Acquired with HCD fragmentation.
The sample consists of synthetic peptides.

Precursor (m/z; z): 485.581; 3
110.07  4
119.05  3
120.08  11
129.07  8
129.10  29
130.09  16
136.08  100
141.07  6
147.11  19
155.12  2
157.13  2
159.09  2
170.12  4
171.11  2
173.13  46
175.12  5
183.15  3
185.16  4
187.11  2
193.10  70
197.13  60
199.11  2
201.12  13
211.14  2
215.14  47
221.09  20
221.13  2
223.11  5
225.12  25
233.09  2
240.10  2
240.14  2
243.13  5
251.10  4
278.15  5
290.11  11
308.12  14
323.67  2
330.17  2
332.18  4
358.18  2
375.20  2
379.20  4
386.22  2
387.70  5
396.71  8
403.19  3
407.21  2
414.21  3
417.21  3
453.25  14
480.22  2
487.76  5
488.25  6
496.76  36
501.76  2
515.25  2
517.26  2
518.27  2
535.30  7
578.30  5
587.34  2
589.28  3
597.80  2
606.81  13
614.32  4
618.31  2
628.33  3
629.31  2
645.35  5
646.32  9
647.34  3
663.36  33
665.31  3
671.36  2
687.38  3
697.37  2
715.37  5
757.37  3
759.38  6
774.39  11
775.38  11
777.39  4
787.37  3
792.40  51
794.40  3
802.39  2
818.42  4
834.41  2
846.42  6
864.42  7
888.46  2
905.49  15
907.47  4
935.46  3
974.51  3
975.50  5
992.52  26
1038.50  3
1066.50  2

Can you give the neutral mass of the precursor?
The neutral mass is 1453.721 Da, from (m/z − 1.00728) × 3.

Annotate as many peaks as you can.
* 147.11 = y1
* 278.15 = y2
* 379.20 = y3
* 663.36 = y5
* 332.18 = y5(2+)
* 792.40 = y6
* 396.71 = y6(2+)
* 905.49 = y7
* 453.25 = y7(2+)
* 992.52 = y8
* 496.76 = y8(2+)
* 578.30 = y9(2+)
* 606.81 = y10(2+)
* 243.13 = b2
* 129.10 = y1-H2O
* 130.09 = y1-NH3
* 518.27 = y4-NH3
* 645.35 = y5-H2O
* 323.67 = y5-NH3(2+)
* 774.39 = y6-H2O
* 775.38 = y6-NH3
* 387.70 = y6-H2O(2+)
* 888.46 = y7-NH3
* 974.51 = y8-H2O
* 975.50 = y8-NH3
* 487.76 = y8-H2O(2+)
* 488.25 = y8-NH3(2+)
* 597.80 = y10-H2O(2+)
* 225.12 = b2-H2O
* 215.14 = a2
* 171.11 = internal LG
* 173.13 = internal SL-CO
* 193.10 = internal GY-CO
* 201.12 = internal SL
* 221.09 = internal GY
* 223.11 = internal YS-CO
* 233.09 = internal TM
* 251.10 = internal YS
* 290.11 = internal GYS-H2O
* 308.12 = internal GYS
* 330.17 = internal SLE
* 386.22 = internal QRT
* 414.21 = internal EQR
* 515.25 = internal EQRT
* 136.08 = imm. Y

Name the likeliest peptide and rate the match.
#1 ELGYSLEQRTMK: near certain

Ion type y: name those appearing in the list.
y1, y2, y3, y5, y6, y7, y8, y9 and y10.

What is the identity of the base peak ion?
Peak at m/z 136.08, assigned imm. Y: the immonium ion of tyrosine.